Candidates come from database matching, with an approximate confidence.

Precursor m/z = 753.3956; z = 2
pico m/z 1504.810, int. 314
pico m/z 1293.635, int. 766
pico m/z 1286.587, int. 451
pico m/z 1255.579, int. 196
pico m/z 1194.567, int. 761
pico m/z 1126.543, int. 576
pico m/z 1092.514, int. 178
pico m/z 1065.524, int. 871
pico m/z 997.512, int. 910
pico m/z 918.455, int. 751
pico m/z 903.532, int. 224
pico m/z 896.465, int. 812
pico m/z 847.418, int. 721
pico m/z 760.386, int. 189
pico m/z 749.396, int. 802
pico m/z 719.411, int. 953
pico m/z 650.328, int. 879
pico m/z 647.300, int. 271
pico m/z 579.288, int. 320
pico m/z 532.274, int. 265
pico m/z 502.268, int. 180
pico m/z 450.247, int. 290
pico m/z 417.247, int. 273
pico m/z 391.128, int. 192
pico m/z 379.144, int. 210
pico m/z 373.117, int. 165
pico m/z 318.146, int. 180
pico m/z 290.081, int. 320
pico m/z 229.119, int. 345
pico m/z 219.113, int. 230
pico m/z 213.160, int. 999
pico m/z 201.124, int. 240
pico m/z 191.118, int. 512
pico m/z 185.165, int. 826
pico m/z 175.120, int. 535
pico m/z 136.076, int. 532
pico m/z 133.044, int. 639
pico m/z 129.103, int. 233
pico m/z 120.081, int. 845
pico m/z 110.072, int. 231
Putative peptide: IVVEFASIDDLER (confidence 99%)
Chemical formula: C67H108N16O23
Precursor error: -0.4 ppm
Intensity explained: 49%
From protein: Chromosome-partitioning protein ParB (parB, A0ABY3Z295)
Location: 330-342
Order not shown by the fragments: I1-V2, L11-E12
Fragment annotation:
175.120: y1
417.247: y3
532.274: y4
647.300: y5
760.386: y6
847.418: y7
918.455: y8
1065.524: y9
1194.567: y10
1293.635: y11
213.160: b2
185.165: a2
191.118: internal-FA-28
201.124: internal-SI
219.113: internal-FA
229.119: internal-VE
120.081: imm F

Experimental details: The sample derives from Streptomyces rimosus subsp. rimosus. Sample details: material: cells. Digested with trypsin. Analysis was carried out on Q Exactive HF. Note that fragments of known charge are reported as if singly charged.